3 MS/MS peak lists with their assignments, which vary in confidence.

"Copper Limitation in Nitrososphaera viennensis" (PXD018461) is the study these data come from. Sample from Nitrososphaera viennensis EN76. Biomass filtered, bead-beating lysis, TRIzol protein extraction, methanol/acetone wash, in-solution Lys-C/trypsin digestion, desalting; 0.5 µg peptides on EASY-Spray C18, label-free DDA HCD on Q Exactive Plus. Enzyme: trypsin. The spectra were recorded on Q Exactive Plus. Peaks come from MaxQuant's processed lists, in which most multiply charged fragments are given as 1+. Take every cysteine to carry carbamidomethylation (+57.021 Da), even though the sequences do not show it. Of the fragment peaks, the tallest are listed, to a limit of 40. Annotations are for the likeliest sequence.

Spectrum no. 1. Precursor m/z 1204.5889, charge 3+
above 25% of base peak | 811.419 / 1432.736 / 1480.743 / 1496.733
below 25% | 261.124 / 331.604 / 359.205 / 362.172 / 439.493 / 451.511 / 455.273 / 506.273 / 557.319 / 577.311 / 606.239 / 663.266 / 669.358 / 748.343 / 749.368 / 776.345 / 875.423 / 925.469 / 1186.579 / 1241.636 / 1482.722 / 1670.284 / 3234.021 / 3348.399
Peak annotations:
ion	m/z
y3	359.21
y4	506.27
y5	577.31
y7	811.42
y8	925.47
y13	1496.73
b6	557.32
b12	1241.64
y13-CH4SO	1432.74
y30-NH3²⁺	1670.28
internal-PY	261.12
internal-PYT	362.17
internal-PYTED	606.24
internal-PYTEDG	663.27
ID: GVVGMLVNQEDVPYTEDGLVPDVM(ox)INPHAFPSR
Est. probability: 0.90
Molecular formula: C159H247N41O51S2
Protein match: DNA-directed RNA polymerase subunit beta (rpoB, A0A060HG39)
Protein's organism: Nitrososphaera viennensis

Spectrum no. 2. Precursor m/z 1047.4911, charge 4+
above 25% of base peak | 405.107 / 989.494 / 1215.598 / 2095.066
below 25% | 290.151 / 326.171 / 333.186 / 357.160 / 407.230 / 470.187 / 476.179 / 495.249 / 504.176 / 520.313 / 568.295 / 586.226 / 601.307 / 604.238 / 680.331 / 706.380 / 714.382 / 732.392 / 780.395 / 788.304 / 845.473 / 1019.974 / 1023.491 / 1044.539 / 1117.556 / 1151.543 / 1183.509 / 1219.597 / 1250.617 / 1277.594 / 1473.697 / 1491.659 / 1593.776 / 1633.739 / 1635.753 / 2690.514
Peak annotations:
ion	m/z
y3	407.23
y4	520.31
y6	706.38
y9	989.49
y9²⁺	495.25
y11	1117.56
y12	1277.59
y14	1473.70
y15	1633.74
b3	405.11
b4	504.18
b9	1183.51
b12-NH3	1491.66
a4	476.18
internal-PLD	326.17
internal-CPV	357.16
internal-PGEAD	470.19
internal-PLDLE	568.30
ID: CDEVFQKEFPLDLEGQTIEFKCPVCGAPGEADLPYK
Est. probability: 0.90
Molecular formula: C186H280N44O60S3
Protein match: Uncharacterized protein (NVIE_013430, A0A060HJX4)
Protein's organism: Nitrososphaera viennensis

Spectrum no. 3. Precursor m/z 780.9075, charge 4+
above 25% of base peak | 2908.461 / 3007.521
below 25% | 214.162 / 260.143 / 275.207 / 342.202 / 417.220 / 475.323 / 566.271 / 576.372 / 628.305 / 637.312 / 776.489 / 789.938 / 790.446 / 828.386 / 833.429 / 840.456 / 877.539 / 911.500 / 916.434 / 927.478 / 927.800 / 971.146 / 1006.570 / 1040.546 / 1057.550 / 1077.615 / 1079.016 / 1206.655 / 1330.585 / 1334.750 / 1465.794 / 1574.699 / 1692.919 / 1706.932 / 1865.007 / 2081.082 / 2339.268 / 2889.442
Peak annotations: no ion series assigned
ID: unidentified